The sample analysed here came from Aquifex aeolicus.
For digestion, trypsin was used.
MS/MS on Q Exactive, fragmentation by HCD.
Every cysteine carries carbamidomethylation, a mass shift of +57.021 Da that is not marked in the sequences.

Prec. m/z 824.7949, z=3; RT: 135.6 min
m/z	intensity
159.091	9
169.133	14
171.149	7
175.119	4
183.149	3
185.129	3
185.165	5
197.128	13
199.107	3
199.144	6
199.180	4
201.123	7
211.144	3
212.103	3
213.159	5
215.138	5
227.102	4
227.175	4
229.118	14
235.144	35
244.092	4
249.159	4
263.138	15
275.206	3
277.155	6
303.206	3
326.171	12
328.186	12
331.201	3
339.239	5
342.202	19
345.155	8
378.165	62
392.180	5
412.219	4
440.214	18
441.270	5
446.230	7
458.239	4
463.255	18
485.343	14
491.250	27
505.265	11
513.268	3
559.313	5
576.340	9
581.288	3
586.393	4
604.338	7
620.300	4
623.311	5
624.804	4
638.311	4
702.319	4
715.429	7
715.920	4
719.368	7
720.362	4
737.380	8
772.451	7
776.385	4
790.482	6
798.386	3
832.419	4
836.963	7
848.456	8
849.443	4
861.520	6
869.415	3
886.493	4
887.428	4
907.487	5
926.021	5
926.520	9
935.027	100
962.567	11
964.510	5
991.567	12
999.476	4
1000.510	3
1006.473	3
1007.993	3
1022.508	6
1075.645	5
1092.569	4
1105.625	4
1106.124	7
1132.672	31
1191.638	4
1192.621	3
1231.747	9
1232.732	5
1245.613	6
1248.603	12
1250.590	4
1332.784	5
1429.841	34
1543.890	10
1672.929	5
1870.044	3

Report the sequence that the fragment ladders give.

The precursor, m/z 824.7949 with charge state 3+, has neutral mass 2471.363 Da.

Start at 19.018 (water plus a proton) and follow the y series from the C-terminus:
y2 275.206: +256.188 = perhaps K + K
y4 485.343: +210.137 = a mass that would fit L/I + P
y5 586.393: +101.050 = T
y7 790.482: +204.089 = a mass that would fit F + G
y8 861.520: +71.038 = A
y9 962.567: +101.047 = T
y10 1075.645: +113.078 = L/I
y11 1132.672: +57.027 = G
y12 1231.747: +99.075 = V
y13 1332.784: +101.037 = T
y14 1429.841: +97.057 = P
y15 1543.890: +114.049 = N
y16 1672.929: +129.039 = E
From the last y ion to the intact peptide (MH+): 799.44 = an unassigned stretch

b series read N-terminus first; origin at a proton (1.007):
b2 263.138: +262.131 = a mass that would fit V + Y
b3 378.165: +115.027 = D
b4 491.250: +113.085 = L/I
b5 604.338: +113.088 = L/I

Joining the ladders at b 604.338 and y 1672.929: 196.11 = a mass that would fit P + V

Together the steps give [262.131 Da]DLL[196.11 Da]ENPTVGLTA[204.089 Da]T[210.137 Da][256.188 Da], with each open stretch written as its mass. Any L could be I.

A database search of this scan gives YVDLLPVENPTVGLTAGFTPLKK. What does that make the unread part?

262.131 = YV (calculated 262.132)
196.11 = PV (calculated 196.121)
204.089 = GF (calculated 204.090)
210.137 = PL (calculated 210.137)
256.188 = KK (calculated 256.190)
The whole peptide comes to 2471.368 Da, against 2471.363 measured.

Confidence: 99%
Fragment assignments: 169.133 internal-PV-CO | 183.149 internal-LP-CO | 197.128 internal-PV | 199.107 internal-PT | 199.180 internal-LL-CO | 201.123 internal-TV | 211.144 internal-LP | 212.103 internal-NP | 215.138 internal-LT | 227.175 internal-LL | 229.118 internal-DL | 235.144 a2 | 244.092 internal-EN | 263.138 b2 | 275.206 y2 | 326.171 internal-PVE | 328.186 internal-VDL | 339.239 internal-PLK | 342.202 internal-DLL | 378.165 b3 | 412.219 internal-NPTV | 440.214 internal-PVEN | 441.270 internal-VDLL | 463.255 a4 | 485.343 y4 | 491.250 b4 | 576.340 a5 | 586.393 y5 | 604.338 b5 | 638.311 internal-PVENPT | 715.429 y14²⁺ | 772.451 y15²⁺ | 790.482 y7 | 836.963 y16²⁺ | 861.520 y8 | 886.493 y17²⁺ | 926.021 y18-H2O²⁺ | 926.520 y18-NH3²⁺ | 935.027 y18²⁺ | 962.567 y9 | 991.567 y19²⁺ | 1075.645 y10 | 1105.625 y21²⁺ | 1106.124 y21²⁺+i | 1132.672 y11 | 1231.747 y12 | 1332.784 y13 | 1429.841 y14 | 1543.890 y15 | 1672.929 y16